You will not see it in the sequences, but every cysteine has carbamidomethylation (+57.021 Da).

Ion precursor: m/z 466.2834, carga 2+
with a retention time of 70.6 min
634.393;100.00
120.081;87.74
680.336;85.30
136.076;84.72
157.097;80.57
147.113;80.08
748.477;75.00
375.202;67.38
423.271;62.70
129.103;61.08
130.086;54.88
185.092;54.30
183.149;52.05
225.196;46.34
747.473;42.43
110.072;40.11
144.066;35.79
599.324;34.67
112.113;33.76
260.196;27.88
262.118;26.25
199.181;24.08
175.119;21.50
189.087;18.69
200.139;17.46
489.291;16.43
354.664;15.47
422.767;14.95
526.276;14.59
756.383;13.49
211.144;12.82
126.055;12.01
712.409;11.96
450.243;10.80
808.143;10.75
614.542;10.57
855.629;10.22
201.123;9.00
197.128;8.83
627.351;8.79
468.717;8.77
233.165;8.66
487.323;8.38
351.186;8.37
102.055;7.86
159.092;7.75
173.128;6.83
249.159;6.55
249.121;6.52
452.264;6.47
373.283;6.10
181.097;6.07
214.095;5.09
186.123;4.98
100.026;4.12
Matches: {"SPIFNLIK": 0.99}
Matched intensity: 43%; Protein: Adenosine deaminase (Adgf-B, Q9VVK4); Protein positions: 107-114; Protein's organism: Drosophila melanogaster; Precursor neutral mass: 930.552 Da; Stretches of unproven order: none
Fragment matches:
634.393;100.00 (y5)
120.081;87.74 (imm F)
680.336;85.30 (n/a)
136.076;84.72 (n/a)
157.097;80.57 (a2)
147.113;80.08 (y1)
748.477;75.00 (n/a)
375.202;67.38 (internal IFN)
423.271;62.70 (n/a)
129.103;61.08 (y1-18)
130.086;54.88 (y1-17)
185.092;54.30 (b2)
183.149;52.05 (n/a)
225.196;46.34 (n/a)
747.473;42.43 (y6)
110.072;40.11 (n/a)
144.066;35.79 (n/a)
599.324;34.67 (n/a)
112.113;33.76 (n/a)
260.196;27.88 (y2)
262.118;26.25 (n/a)
199.181;24.08 (n/a)
175.119;21.50 (n/a)
189.087;18.69 (n/a)
200.139;17.46 (n/a)
489.291;16.43 (n/a)
354.664;15.47 (n/a)
422.767;14.95 (y7^2)
526.276;14.59 (n/a)
756.383;13.49 (n/a)
211.144;12.82 (n/a)
126.055;12.01 (n/a)
712.409;11.96 (n/a)
450.243;10.80 (n/a)
808.143;10.75 (n/a)
614.542;10.57 (n/a)
855.629;10.22 (n/a)
201.123;9.00 (n/a)
197.128;8.83 (n/a)
627.351;8.79 (n/a)
468.717;8.77 (n/a)
233.165;8.66 (n/a)
487.323;8.38 (y4)
351.186;8.37 (n/a)
102.055;7.86 (n/a)
159.092;7.75 (n/a)
173.128;6.83 (n/a)
249.159;6.55 (n/a)
249.121;6.52 (n/a)
452.264;6.47 (n/a)
373.283;6.10 (y3)
181.097;6.07 (n/a)
214.095;5.09 (n/a)
186.123;4.98 (n/a)
100.026;4.12 (n/a)

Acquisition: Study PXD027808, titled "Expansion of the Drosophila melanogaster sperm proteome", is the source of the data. Sample origin: Drosophila melanogaster. The sample: strain: w1118; material: sperm from seminal vesicles; time: 7 days old; medium: cornmeal medium. Enzymatic digestion was performed using trypsin. Spectra from Q Exactive.